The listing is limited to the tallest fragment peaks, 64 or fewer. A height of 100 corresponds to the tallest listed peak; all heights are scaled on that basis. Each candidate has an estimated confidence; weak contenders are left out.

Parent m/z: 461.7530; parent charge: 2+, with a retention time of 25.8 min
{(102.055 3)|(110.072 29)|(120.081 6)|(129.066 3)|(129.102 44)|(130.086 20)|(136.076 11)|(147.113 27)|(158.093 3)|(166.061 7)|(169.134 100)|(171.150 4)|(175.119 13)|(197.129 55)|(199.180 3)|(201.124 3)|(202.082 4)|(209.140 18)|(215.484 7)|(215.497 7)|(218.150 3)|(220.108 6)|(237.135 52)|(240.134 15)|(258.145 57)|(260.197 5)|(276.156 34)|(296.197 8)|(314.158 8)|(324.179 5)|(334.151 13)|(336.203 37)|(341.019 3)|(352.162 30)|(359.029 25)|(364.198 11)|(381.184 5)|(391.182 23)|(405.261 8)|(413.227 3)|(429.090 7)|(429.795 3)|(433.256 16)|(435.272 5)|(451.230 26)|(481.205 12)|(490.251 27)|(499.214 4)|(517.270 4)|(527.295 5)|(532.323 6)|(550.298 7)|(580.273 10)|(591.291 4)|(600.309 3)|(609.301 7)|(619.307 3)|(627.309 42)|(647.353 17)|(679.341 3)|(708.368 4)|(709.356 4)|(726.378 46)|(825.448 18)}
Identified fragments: 102.055 immonium E | 110.072 immonium H | 129.102 y1-H2O | 130.086 y1-NH3 | 147.113 y1 | 169.134 a2 | 197.129 b2 | 209.140 int. VH-CO | 237.135 int. VH | 258.145 y2-H2O | 276.156 y2 | 296.197 b3 | 314.158 y5++ | 324.179 b6++ | 336.203 int. VVH | 352.162 int. HVD | 391.182 y3 | 405.261 a4 | 413.227 y7++ | 433.256 b4 | 435.272 int. VVHV | 451.230 int. VHVD | 481.205 int. HVDE | 490.251 y4 | 532.323 b5 | 609.301 y5-H2O | 627.309 y5 | 647.353 b6 | 708.368 y6-H2O | 709.356 y6-NH3 | 726.378 y6 | 825.448 y7
Shortlist:
  PVVHVDEK (99%)
Modifications: none | Mass error: -0.6 ppm | Protein: Nuclear pore membrane glycoprotein 210 (NUP210, Q8TEM1) | Location: 1330-1337 | Organism: Homo sapiens | Order not fixed by the main ion series: none

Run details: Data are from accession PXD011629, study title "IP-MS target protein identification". Experimental condition: material: SDS-PAGE gel band of immunoprecipitate; treatment: immunoprecipitation with monoclonal antibody; extract: antibody pull-down, in-gel digest. Digest: trypsin. MS/MS fragmentation: HCD.